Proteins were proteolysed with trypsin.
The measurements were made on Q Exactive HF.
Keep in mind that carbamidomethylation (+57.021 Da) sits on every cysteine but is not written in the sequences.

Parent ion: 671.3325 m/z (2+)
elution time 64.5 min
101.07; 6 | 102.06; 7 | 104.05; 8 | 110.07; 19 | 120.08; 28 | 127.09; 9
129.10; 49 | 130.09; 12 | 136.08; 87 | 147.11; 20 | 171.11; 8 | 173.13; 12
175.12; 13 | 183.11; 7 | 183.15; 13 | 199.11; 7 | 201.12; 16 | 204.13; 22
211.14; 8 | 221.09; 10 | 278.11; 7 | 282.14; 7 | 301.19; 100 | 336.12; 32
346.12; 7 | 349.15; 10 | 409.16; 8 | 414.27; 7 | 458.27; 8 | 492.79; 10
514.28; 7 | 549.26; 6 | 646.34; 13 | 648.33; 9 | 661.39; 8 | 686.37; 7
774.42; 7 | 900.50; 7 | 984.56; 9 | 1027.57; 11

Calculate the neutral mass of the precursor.
By the relation M = (m/z − 1.00728) × 2, M is 1340.650 Da.

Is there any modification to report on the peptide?
No modifications to list.

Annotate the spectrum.
147.11 = y1 +K | 204.13 = y2 +G | 301.19 = y3 +P | 414.27 = y4 +I | 221.09 = b2 +YG | 336.12 = b3 +D | 129.10 = y1-H2O | 130.09 = y1-NH3 | 183.15 = int IP-CO | 211.14 = int IP | 278.11 = int NY | 349.15 = int ANY | 409.16 = int NYM | 104.05 = imm M | 136.08 = imm Y

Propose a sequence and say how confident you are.
#1 YGDLANYMIPGK, probability 99%

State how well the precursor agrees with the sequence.
The calculated value is m/z 671.3290, and the resulting error is +5.2 ppm.